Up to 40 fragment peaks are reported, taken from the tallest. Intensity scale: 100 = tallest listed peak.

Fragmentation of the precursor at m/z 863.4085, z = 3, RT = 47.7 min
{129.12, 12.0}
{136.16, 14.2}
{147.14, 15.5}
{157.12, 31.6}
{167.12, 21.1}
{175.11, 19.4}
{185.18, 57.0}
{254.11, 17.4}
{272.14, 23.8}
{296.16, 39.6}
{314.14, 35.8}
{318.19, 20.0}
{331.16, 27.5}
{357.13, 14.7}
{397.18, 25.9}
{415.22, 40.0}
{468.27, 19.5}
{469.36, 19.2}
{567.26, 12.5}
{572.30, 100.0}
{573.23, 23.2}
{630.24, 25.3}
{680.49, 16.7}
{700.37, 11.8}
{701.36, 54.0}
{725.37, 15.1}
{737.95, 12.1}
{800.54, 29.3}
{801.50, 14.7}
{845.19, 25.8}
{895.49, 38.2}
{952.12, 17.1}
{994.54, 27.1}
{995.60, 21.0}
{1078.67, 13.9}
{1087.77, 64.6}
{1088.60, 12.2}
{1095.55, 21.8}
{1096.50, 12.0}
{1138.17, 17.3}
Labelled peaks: 136.16 is imm. Y, 157.12 is a2+ or y1-H2O+, 167.12 is b2-H2O+, 175.11 is y1+, 185.18 is b2+, 296.16 is b3-H2O+, 314.14 is b3+, 397.18 is b4-H2O+, 415.22 is b4+, 572.30 is y6+, 573.23 is y6+ M+1, 630.24 is y12++, 680.49 is y13++, 701.36 is y7+, 725.37 is y21+++, 737.95 is y14++, 800.54 is y8+, 801.50 is y8+ M+1, 845.19 is y16++, 895.49 is y17++, 952.12 is y18++, 994.54 is y10+, 1078.67 is y21-H2O++ or y11-NH3+, 1087.77 is y21++, 1095.55 is y11+, 1138.17 is y22++
Rank 1: PSETPSSITVDDTYTGHVEPGTAAR [high, 99%]
PTMs: none
Mass error: -0.1 ppm
Backbone bonds with an ion: 15 of 24
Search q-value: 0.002
Specificity: one end was not made by the enzyme
Order not fixed by the main ion series: P1-S2, P5-S7, V10-D11, G16-H17, P20-A24

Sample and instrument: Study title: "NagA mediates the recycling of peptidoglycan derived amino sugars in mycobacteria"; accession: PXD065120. Organism(s): Mycolicibacterium smegmatis. Sample conditions: material: whole cells; medium: Middlebrook 7H9; time: mid-exponential phase (OD600 0.8); genotype: nagA deletion mutant. Protein cleavage by trypsin. Run on Orbitrap Fusion. Expect fragment mass errors of up to 0.5 m/z.